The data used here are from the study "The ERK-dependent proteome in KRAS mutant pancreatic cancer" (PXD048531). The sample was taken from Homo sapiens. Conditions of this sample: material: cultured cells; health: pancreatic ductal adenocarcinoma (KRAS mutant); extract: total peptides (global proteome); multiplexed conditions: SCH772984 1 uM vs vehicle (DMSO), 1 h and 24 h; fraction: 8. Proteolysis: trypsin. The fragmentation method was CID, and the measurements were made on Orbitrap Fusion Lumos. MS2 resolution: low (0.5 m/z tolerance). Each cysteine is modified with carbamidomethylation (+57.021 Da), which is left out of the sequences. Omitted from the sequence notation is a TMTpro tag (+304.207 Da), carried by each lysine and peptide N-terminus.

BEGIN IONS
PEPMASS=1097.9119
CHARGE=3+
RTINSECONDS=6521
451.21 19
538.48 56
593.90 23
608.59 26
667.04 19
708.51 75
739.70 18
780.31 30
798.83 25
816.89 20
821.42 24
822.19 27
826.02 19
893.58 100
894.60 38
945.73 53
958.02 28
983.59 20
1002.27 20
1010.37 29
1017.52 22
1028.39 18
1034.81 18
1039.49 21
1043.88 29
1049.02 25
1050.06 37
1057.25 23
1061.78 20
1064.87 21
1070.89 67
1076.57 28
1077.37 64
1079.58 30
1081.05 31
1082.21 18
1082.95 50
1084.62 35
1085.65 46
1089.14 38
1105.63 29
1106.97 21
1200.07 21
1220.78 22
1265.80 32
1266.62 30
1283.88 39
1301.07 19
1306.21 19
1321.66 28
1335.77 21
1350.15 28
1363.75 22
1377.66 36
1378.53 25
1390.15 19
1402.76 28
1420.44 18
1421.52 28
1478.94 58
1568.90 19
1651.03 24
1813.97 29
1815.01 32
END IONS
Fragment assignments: y_1 +K (451.21); y_2 +S (538.48); y_4 +GI (708.51); y_6 +SV (894.60); y_11 (1478.94); y_12^2 +Y (821.42); y_14^2 +TF (945.73); y_15^2 +I (1002.27); b_5 (893.58); b_7 +PD (1105.63); b_10 +PSI (1402.76); b_12 +TF (1651.03); b_12^2 (826.02); b_13 +Y (1813.97); b_16^2 +PDD (1070.89); b_22^2 (1377.66); b_23^2 +S (1421.52); y_10-H2O (1363.75); b_20-H2O^2 (1283.88); y_19^2 or b_18^2 (1200.07); b_13 iso1 (1815.01)
Sequence: VTFQLPDPSITFYPDDQESVGISK (prob. 0.99)
Modifications: only the fixed ones
Molecular formula: C138[13C]14H233N29[15N]4O47
Theoretical neutral mass: 3290.7208 Da
Precursor error: -2.1 ppm
Matched intensity: 42%
Bond coverage: 11 of 23
Source protein: Very large A-kinase anchor protein (CRYBG3, Q68DQ2)
Neutral mass: 3290.714 Da
Order taken from the database: V1-L5, P6-D7, P8-S9, T11-F12, P14-D16, Q17-E18, S19-V20, G21-I22